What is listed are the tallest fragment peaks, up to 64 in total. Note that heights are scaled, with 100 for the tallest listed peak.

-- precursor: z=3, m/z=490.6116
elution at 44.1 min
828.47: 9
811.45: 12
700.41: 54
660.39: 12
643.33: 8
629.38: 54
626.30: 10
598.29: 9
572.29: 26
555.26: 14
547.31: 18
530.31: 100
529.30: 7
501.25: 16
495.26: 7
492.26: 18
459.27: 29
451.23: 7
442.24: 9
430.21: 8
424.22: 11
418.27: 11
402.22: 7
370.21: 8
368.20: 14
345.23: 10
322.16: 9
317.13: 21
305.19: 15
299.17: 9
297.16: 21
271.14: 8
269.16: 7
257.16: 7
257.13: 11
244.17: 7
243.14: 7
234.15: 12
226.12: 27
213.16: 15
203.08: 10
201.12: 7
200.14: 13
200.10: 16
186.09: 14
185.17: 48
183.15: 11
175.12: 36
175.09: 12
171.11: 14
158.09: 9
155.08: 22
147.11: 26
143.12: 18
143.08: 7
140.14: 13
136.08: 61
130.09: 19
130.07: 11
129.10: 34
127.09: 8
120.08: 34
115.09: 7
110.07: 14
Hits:
1. IVPGAAATEIELASK: high, 99%
Modifications: none
Chemical formula: C65H112N16O22
Precursor error: -0.5 ppm
Matched intensity: 20%
Cleavages seen: 7 of 14
Neutral mass: 1468.813 Da
Fragment ions:
- 129.10: y1-H2O
- 130.09: y1-NH3
- 147.11: y1
- 185.17: a2
- 201.12: y4-NH3++
- 213.16: b2
- 234.15: y2
- 305.19: y3
- 418.27: y4
- 529.30: y5-H2O
- 547.31: y5
- 660.39: y6
Probable second peptide in the scan: MANIAAAQAVANAVR (3+, m/z 490.93): y1 175.12, b2 203.08, b3 317.13, y3 345.23, b4 430.21, y4 459.27, b5 501.25, y5 530.31, b6 572.29, y6 629.38, b7 643.33, y7 700.41, y8 828.47

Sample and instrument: The peptides result from digestion with trypsin. Fragmented using HCD.